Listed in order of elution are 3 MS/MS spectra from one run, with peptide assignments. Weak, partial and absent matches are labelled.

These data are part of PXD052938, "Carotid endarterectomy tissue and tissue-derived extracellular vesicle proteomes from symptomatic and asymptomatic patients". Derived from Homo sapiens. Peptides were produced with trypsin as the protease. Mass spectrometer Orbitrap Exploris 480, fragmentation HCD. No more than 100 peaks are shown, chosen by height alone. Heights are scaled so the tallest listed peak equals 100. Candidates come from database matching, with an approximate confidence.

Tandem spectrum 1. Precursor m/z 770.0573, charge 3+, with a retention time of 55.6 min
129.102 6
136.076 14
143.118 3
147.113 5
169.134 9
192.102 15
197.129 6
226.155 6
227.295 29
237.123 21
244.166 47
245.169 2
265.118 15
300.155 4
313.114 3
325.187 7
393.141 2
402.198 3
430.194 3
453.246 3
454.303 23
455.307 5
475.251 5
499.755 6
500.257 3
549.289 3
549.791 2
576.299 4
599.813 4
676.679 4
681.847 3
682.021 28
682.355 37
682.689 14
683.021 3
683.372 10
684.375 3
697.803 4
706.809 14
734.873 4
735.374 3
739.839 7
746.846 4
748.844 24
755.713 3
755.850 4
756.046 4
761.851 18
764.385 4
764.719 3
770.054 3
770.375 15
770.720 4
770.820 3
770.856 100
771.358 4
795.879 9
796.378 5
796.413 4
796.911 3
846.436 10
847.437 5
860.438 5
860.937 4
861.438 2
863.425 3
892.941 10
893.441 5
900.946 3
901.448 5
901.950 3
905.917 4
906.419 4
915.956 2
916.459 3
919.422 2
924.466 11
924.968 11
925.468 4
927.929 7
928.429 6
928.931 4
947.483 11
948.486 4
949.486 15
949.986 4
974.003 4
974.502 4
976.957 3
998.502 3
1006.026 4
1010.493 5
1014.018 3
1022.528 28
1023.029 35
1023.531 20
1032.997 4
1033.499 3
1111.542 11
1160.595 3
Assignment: unassigned

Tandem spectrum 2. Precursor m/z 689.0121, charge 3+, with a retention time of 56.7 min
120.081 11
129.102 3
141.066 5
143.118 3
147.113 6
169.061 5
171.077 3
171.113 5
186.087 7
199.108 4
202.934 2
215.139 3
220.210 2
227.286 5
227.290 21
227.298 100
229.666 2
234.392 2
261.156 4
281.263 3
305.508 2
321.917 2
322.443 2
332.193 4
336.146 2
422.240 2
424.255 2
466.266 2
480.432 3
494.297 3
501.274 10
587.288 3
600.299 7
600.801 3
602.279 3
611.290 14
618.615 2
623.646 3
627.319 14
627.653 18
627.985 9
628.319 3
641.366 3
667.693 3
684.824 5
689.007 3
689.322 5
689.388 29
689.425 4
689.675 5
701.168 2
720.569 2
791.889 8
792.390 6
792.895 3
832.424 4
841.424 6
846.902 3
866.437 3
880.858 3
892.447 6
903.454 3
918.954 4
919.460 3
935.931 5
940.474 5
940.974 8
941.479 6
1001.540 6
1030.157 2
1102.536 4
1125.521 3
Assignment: unidentified

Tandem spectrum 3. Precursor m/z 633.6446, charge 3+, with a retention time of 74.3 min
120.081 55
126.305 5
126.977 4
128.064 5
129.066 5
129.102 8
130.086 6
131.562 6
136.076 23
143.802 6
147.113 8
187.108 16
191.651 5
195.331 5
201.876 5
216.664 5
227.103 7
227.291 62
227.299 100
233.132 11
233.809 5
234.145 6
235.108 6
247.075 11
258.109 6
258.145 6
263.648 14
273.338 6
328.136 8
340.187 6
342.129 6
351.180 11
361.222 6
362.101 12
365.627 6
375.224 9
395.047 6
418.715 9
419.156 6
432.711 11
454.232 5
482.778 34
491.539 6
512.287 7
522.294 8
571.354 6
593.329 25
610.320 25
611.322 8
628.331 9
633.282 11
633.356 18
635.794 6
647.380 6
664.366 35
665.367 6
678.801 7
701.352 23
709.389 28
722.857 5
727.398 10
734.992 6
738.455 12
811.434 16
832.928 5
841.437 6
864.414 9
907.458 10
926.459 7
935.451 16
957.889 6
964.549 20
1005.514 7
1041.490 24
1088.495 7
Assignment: EQLK(cm)AVMDDFAAFVEK
Estimated probability: 0.70
Ions assigned:
| m/z | ion |
|---|---|
| 120.081 | immonium F |
| 129.102 | y1-18 |
| 130.086 | y1-17 |
| 147.113 | y1 |
| 258.109 | b2 |
| 258.145 | y2-18 |
| 362.101 | int(MDD) |
| 375.224 | y3 |
| 522.294 | y4 |
| 593.329 | y5 |
| 610.320 | b5-18 |
| 611.322 | b5-18 M+1 |
| 628.331 | b5 |
| 664.366 | y6 |
| 665.367 | y6 M+1 |
| 709.389 | b6-18 |
| 727.398 | b6 |
| 811.434 | y7 |
| 926.459 | y8 |
| 1041.490 | y9 |
| 1088.495 | b9 |